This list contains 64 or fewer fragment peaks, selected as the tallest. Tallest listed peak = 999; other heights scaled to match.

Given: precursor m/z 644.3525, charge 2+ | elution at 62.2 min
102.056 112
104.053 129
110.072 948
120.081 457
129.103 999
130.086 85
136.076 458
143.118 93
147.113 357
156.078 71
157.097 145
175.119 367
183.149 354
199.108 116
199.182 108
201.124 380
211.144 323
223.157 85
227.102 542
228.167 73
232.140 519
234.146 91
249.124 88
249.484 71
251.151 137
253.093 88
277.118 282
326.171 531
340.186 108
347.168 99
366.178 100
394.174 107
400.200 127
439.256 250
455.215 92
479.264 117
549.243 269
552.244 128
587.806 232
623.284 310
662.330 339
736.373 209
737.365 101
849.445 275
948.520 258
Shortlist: {"IPEVLIAASC(cam)SK": 0.80, "LPEVLIAASC(cam)SK": 0.20}
Observed mass: 1286.690 Da
Peak annotations (top candidate): 102.056 E immonium; 129.103 y1-H2O; 130.086 y1-NH3; 147.113 y1; 183.149 a2; 211.144 b2; 234.146 y2; 326.171 int. PEV; 340.186 b3; 394.174 y3; 439.256 b4; 552.244 y5; 587.806 y11²⁺; 623.284 y6; 736.373 y7; 849.445 y8; 948.520 y9
Probable second peptide in the scan: LLDHIKPDVVHIMADGR, 3+, precursor 643.68. Ions: 175.119 y1; 232.140 y2; 347.168 y3; 479.264 b4; 549.243 y5; 662.330 y6

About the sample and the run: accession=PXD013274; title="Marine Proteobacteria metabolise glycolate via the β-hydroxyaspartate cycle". The sample analysed here came from Paracoccus denitrificans PD1222. Mid-exponential cells in minimal medium with succinate or glycolate; SDS lysis with heat and sonication, TCEP reduction, iodoacetamide alkylation, SP3 cleanup, trypsin digestion, C18 desalting; LC-MS/MS on Q Exactive. The sample: strain: PD1222; material: cells; time: mid-exponential phase; extract: SDS lysate, tryptic peptides (SP3). Cleavage enzyme: trypsin. Instrument: Q Exactive.